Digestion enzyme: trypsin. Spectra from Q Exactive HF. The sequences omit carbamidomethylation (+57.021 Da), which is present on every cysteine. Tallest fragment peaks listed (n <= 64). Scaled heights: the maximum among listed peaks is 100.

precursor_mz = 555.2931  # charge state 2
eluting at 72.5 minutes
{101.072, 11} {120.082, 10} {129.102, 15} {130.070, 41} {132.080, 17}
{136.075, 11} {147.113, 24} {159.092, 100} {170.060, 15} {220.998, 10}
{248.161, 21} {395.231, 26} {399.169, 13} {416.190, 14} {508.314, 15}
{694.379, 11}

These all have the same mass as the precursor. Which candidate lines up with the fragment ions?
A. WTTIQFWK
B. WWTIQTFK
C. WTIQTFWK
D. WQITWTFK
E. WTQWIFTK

WTQWIFTK, candidate E. b and y ions matched: 1 for A, 2 for B, 1 for C, 2 for D and 6 for E.

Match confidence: 0.99
Annotated peaks: 101.072 [immonium Q], 120.082 [immonium F], 129.102 [y1-H2O], 147.113 [y1], 159.092 [immonium W], 248.161 [y2], 395.231 [y3], 399.169 [b3-NH3], 416.190 [b3], 508.314 [y4], 694.379 [y5]